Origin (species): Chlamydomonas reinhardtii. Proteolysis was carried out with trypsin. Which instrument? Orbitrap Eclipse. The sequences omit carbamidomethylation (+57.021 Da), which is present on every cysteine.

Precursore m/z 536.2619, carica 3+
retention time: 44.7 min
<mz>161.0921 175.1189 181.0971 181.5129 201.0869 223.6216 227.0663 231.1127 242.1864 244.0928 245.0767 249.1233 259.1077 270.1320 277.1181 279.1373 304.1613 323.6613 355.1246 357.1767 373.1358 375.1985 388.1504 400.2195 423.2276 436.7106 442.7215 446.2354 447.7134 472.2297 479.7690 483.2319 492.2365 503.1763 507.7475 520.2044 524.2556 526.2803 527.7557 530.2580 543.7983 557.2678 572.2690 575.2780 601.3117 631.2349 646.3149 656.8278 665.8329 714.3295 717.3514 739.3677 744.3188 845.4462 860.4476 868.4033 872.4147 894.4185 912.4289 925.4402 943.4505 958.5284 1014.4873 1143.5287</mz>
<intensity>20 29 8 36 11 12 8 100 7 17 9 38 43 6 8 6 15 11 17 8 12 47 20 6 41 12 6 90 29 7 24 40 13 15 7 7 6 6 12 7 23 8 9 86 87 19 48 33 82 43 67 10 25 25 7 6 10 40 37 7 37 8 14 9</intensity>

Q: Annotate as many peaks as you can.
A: {"y1": 175.1189, "y2": 304.1613, "y3": 375.1985, "y4": 446.2354, "y4++": 223.6216, "y5": 575.2780, "y6": 646.3149, "y6++": 323.6613, "y7": 717.3514, "y8": 845.4462, "y8++": 423.2276, "y9": 958.5284, "y9++": 479.7690, "y10++": 543.7983, "y11++": 601.3117, "y12++": 665.8329, "y13++": 739.3677, "b2": 277.1181, "y5-H2O": 557.2678, "y5-H2O++": 279.1373, "y12-H2O++": 656.8278, "b2-H2O": 259.1077, "b3-H2O": 388.1504, "b4-H2O": 503.1763, "b5-H2O": 631.2349, "b6-H2O": 744.3188, "b7-H2O": 872.4147, "b7-H2O++": 436.7106, "b8-H2O": 943.4505, "b8-H2O++": 472.2297, "b9-H2O": 1014.4873, "b9-H2O++": 507.7475, "b10-H2O": 1143.5287, "b10-H2O++": 572.2690, "a2": 249.1233, "prec-H2O+++": 530.2580, "int AE": 201.0869, "int ED-H2O": 227.0663, "int LK": 242.1864, "int DQ": 244.0928, "int ED": 245.0767, "int EDQ-H2O": 355.1246, "int DQL": 357.1767, "int EDQ": 373.1358, "int KAAE": 400.2195, "int FEDQ": 520.2044}

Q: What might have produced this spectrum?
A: EFEDQLKAAEAAER - 0.99

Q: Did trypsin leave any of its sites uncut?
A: Cleavage was missed after K7, for a total of 1.